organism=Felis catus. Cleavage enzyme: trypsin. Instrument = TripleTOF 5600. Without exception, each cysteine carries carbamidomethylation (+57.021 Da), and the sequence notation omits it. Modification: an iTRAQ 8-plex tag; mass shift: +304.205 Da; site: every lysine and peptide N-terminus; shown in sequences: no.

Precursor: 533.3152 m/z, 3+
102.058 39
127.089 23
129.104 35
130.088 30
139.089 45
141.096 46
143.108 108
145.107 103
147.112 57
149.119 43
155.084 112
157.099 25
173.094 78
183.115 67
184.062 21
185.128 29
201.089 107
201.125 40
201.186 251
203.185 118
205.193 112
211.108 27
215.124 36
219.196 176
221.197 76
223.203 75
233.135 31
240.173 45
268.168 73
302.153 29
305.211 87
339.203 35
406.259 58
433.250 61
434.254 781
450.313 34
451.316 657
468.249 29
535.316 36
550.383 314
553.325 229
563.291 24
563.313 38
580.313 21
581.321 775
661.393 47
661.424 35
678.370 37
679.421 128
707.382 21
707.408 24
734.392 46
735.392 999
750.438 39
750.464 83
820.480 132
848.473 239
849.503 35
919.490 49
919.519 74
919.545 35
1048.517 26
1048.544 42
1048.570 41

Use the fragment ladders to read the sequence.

A neutral mass of 1596.924 Da follows from the precursor at m/z 533.3152 with charge 3+.

In the y series, reading runs from the C-terminus and begins at water plus a proton (19.018):
y1 451.316: +432.298 = K(+304.21)
y2 550.383: +99.067 = V
y3 679.421: +129.038 = E
y4 750.464: +71.043 = A
Remaining mass between the last y ion and MH+: 847.47 = an unresolved gap

From the N-terminus, the b series, with one proton (1.007) as its origin:
b1 434.254: +433.247 = E with the terminal +304.21
b2 581.321: +147.067 = F
b3 678.370: +97.049 = P
b4 735.392: +57.022 = G
b5 848.473: +113.081 = L/I
b6 919.519: +71.046 = A
b7 1048.570: +129.051 = E
Beyond the last b ion, up to the whole peptide (MH+, less water): 531.35 = maybe K(+304.21) + V; order not shown

Match = EFPGLAEVK, mass (calc.) = 1596.934 Da. The mass differences alone cannot distinguish L from I.

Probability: 99%
Annotation:
* 185.128 = int LA
* 305.211 = intact tag
* 339.203 = int PGLA
* 406.259 = a1
* 434.254 = b1
* 451.316 = y1
* 550.383 = y2
* 553.325 = a2
* 563.313 = b2-H2O
* 581.321 = b2
* 661.424 = y3-H2O
* 678.370 = b3
* 679.421 = y3
* 735.392 = b4
* 750.464 = y4
* 820.480 = a5
* 848.473 = b5
* 919.519 = b6
* 1048.570 = b7